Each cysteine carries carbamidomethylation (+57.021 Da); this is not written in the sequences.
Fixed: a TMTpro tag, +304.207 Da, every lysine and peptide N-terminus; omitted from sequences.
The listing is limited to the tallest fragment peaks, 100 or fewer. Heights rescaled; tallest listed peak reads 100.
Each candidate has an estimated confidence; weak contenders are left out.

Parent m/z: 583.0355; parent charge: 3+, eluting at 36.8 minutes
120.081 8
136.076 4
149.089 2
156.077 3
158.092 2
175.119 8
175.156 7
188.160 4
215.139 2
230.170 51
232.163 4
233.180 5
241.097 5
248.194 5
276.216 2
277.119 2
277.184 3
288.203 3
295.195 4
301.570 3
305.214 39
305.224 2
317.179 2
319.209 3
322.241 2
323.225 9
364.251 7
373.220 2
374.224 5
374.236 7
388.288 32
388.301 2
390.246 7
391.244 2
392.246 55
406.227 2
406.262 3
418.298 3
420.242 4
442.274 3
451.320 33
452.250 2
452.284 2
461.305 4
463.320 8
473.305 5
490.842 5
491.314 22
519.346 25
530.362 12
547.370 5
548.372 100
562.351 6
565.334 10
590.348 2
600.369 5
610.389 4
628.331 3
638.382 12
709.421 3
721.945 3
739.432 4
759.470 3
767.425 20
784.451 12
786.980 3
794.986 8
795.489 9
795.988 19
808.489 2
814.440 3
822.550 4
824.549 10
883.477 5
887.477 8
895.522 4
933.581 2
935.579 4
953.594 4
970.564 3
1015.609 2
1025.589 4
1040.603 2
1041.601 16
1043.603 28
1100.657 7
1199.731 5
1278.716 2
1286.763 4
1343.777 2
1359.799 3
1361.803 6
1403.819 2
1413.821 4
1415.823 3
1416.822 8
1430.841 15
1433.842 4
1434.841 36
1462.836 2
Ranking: {"SVFEKPK": "high"}
Chemical formula: C63[13C]21H138N12[15N]6O20
Calculated mass: 1746.0861 Da
Mass error: -0.8 ppm
Matched intensity: 40%
Bonds covered: 6 of 6
Source protein: T-cell immunomodulatory protein (Itfg1, Q8R4E1)
Protein's organism: Rattus norvegicus
Stretches of unproven order: none
Annotated peaks: 120.081 is immonium F; 305.214 is whole tag; 364.251 is a1+; 392.246 is b1+; 451.320 is y1+; 463.320 is a2+; 473.305 is b2-H2O+; 490.842 is y3++; 491.314 is b2+; 530.362 is y2-H2O+; 548.372 is y2+; 600.369 is b5++; 610.389 is a3+; 638.382 is b3+; 709.421 is internal-FEK; 739.432 is a4+; 767.425 is b4+; 808.489 is internal-VFEK; 1199.731 is b5+

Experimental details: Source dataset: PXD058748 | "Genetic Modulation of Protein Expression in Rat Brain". In terms of species, the sample is from Rattus norvegicus. The sample: material: whole brain. Cleavage enzyme: trypsin. Mass spectrometer Orbitrap Fusion, fragmentation HCD.